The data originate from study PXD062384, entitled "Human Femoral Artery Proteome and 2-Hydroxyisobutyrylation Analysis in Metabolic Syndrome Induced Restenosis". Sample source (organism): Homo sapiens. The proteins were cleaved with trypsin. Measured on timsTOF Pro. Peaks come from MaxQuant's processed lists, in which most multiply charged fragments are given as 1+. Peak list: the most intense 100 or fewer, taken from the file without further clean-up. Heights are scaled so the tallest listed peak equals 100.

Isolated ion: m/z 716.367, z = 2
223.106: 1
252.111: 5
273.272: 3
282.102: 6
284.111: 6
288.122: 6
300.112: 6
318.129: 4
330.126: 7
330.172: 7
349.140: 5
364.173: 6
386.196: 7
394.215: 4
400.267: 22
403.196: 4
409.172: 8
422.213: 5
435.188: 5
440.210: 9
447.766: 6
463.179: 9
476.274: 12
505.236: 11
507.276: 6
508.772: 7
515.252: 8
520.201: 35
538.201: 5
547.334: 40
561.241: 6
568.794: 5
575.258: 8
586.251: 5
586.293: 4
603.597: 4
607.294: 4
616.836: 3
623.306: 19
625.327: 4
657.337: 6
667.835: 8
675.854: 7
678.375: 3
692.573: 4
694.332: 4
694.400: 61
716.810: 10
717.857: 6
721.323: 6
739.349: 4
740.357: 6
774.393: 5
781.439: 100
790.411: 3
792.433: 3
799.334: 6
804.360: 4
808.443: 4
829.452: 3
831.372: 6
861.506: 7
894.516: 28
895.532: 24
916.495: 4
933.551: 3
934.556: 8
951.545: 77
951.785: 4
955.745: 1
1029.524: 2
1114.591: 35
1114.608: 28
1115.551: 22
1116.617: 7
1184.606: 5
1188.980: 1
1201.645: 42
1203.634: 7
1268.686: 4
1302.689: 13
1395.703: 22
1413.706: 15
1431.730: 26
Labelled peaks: 400.267 y3 +KPR, 547.334 y4 +F, 694.400 y5 +F, 781.439 y6 +S, 894.516 y7 +L, 447.766 y7^2+, 951.545 y8 +G, 476.274 y8^2+, 1114.608 y9 +Y, 1201.645 y10 +S, 1302.689 y11 +T, 318.129 b3 +ETS, 1184.606 y10-NH3, 463.179 b4-H2O, 520.201 b5-H2O, 1431.730 p, 409.172 internal TSYG
Best match: ETSYGLSFFKPR, 99%
PTMs: none | Formula: C67H98N16O19 | Monoisotopic mass: 1430.7194 Da | Bond coverage: 9 of 11 | Source protein: Sorting and assembly machinery component 50 homolog (SAMM50, Q9Y512) | Protein positions: 169-180 | Species: Homo sapiens | Order not fixed by the main ion series: K10-R12